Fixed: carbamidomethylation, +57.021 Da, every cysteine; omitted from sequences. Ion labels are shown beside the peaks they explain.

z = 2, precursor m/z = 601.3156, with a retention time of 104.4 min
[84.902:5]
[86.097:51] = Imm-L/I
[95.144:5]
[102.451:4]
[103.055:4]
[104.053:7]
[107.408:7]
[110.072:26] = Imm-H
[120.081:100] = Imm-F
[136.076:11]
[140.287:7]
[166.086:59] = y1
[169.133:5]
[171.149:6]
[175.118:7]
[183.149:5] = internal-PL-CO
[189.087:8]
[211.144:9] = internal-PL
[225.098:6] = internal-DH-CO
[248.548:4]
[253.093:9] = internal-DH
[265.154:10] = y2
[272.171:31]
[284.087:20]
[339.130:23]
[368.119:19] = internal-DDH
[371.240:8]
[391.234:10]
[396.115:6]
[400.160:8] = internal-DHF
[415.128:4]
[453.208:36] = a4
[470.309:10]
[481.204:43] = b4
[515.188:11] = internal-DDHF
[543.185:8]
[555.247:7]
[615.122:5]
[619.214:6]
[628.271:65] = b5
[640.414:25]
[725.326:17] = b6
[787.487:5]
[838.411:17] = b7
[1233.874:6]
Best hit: LDDHFPLVVF - 0.99
Modifications: none; Calculated mass: 1200.6179 Da; Protein's organism: Saccharomyces cerevisiae; Neutral mass: 1200.617 Da; Cleavage: one end was not made by the enzyme

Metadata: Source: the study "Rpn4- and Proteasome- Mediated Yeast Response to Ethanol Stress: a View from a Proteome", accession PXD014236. The biological source of the sample is Saccharomyces cerevisiae. Digestion enzyme: trypsin. MS instrument: Q Exactive HF.